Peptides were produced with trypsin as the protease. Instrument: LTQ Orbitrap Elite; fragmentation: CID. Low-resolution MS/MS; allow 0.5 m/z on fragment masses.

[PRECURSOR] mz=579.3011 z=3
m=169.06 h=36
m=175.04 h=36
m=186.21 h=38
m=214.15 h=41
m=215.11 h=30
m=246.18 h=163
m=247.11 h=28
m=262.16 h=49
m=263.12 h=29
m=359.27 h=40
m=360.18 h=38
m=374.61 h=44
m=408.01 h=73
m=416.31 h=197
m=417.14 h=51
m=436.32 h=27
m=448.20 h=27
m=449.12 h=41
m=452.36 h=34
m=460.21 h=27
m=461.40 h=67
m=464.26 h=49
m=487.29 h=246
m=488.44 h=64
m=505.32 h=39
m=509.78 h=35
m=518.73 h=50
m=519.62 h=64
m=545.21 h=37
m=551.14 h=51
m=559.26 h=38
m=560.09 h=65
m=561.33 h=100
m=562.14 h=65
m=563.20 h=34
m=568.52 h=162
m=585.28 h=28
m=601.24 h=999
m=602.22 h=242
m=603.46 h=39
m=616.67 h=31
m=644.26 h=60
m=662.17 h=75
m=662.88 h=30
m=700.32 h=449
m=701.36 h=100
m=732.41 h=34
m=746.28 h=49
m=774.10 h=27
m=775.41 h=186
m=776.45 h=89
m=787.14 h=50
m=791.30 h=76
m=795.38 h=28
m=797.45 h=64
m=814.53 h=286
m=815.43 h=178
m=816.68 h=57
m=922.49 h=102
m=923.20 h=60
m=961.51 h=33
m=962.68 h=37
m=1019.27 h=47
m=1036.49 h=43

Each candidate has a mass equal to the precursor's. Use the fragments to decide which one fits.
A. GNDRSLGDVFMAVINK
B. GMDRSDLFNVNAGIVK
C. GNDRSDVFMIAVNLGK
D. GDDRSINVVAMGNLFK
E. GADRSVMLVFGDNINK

(B)

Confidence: 99%
Annotated peaks: 601.24 [y6], 700.32 [y7], 814.53 [y8], 487.29 [y5], 602.22 [y6 13C], 416.31 [y4], 775.41 [b7], 815.43 [y8 13C], 246.18 [y2], 568.52 [b10²⁺], 922.49 [b8], 701.36 [y7 13C], 776.45 [b7 13C], 662.17 [b6], 488.44 [y5 13C], 644.26 [b6-H2O], 417.14 [y4 13C], 518.73 [b9²⁺], 1036.49 [b9], 359.27 [y3], 961.51 [y9], 795.38 [b15²⁺], 460.21 [b4]